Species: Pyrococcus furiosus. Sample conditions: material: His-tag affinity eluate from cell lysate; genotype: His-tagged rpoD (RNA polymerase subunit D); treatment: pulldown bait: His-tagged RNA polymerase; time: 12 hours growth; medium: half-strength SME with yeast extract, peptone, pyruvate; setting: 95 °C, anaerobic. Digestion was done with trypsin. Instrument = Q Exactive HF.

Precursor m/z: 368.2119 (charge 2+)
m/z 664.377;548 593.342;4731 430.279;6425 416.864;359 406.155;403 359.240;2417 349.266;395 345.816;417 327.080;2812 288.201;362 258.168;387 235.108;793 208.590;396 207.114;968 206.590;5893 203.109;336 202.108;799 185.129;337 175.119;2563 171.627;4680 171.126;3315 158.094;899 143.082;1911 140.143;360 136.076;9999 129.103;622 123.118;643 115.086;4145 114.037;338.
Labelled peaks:
175.119 → y1
288.201 → y2
359.240 → y3
430.279 → y4
593.342 → y5
664.377 → y6
143.082 → b2
158.094 → y1-NH3
115.086 → a2
185.129 → internal AL
207.114 → internal AY-CO
235.108 → internal AY
136.076 → Imm-Y
Rank 1: AAYAALR [very strong, 99%]
Calculated mass: 734.4075 Da; Mass error: +2.3 ppm; Bonds covered: 6 of 6; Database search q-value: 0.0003; Protein: Small ribosomal subunit protein uS3 (rps3, Q8U004); Protein positions: 112-118; Protein's organism: Pyrococcus furiosus; Measured neutral mass: 734.409 Da; Order not fixed by the main ion series: none